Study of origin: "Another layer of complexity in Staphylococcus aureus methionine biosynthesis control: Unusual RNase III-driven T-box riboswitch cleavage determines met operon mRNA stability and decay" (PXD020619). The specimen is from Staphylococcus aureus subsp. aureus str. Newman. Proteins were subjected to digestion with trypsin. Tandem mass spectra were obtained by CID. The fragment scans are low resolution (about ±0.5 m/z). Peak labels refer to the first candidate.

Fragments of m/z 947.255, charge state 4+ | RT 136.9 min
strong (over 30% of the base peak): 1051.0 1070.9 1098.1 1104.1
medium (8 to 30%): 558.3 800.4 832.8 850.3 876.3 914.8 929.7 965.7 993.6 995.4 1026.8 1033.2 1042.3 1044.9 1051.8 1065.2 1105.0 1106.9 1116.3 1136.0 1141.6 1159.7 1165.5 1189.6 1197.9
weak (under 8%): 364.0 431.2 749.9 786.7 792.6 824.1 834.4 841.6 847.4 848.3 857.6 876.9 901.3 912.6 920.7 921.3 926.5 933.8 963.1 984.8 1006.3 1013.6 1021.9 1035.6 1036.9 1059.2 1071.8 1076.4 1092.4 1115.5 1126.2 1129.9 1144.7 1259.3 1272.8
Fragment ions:
- 558.3: b5-H2O+
- 850.3: y16++
- 914.8: y17++
- 929.7: b16++
- 993.6: y19++
- 995.4: y27+++
- 1033.2: y28+++
- 1042.3: y20-H2O++
- 1044.9: b18++
- 1051.0: y20++
- 1070.9: y29+++
- 1098.1: y30-H2O+++
- 1104.1: y30+++
- 1141.6: b10-H2O+
- 1144.7: b20++
- 1159.7: b10+
- 1165.5: y32+++
- 1189.6: y22++
Peptide call: EYAIVNLDQLNK[Label:13C(6)15N(2)]FEDGTEVTPALLVESGVVK[Label:13C(6)15N(2)]NEK[Label:13C(6)15N(2)] (99%)
Formula: C149[13C]18H269N35[15N]6O57
Calculated monoisotopic mass: 3784.9837 Da
Share of listed intensity explained: 59%
Backbone bonds with an ion: 13 of 33
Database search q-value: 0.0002
From protein: Large ribosomal subunit protein uL15 (rplO, A6QJ73)
Organism: Staphylococcus aureus